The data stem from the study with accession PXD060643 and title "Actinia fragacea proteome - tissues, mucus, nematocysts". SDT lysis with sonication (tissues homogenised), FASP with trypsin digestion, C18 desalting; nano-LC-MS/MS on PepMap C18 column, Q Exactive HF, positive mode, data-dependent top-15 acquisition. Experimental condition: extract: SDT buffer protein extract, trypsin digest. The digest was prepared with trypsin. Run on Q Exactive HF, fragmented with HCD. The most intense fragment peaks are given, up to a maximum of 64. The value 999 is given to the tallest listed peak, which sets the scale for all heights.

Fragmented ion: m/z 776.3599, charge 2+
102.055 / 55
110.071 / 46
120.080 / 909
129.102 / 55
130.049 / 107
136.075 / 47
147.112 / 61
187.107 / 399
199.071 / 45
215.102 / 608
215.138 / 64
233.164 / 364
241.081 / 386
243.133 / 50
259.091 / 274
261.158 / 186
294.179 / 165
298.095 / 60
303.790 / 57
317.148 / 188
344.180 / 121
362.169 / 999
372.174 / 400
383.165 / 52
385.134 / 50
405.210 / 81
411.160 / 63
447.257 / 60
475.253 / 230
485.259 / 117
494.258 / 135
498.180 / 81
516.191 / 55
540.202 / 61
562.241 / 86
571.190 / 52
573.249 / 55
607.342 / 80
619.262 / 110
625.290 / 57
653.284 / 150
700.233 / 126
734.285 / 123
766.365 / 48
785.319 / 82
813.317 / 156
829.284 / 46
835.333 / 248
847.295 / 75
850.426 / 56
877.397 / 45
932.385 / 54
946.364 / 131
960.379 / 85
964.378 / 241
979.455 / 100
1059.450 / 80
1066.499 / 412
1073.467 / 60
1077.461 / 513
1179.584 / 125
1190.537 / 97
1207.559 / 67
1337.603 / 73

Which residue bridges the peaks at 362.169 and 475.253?
The interval measures 113.084 and matches leucine or isoleucine (L/I), residue mass 113.084.

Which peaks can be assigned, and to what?
102.055,Imm-E
110.071,Imm-H
120.080,Imm-F
187.107,a2
215.102,b2
215.138,internal LE-CO
233.164,internal FI-CO
243.133,internal LE
261.158,internal FI
298.095,internal HC[+57.0215]
344.180,internal LET
362.169,b3
411.160,internal TDGH
447.257,a4
475.253,b4
562.241,y4
619.262,y5
734.285,y6
835.333,y7
946.364,y8-H2O
964.378,y8
1059.450,y9-H2O
1077.461,y9
1190.537,y10
1337.603,y11

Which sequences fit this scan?
DVFILETDGHC[+57.0215]FV
Reliability: 99%

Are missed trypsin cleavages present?
Missed sites: 0.

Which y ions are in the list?
y4, y5, y6, y7, y8, y9, y10 and y11.

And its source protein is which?
Gelsolin-like protein 1 isoform X1 (LOC116300252, A0A6P8IE70, Actinia tenebrosa), residues 309 to 321.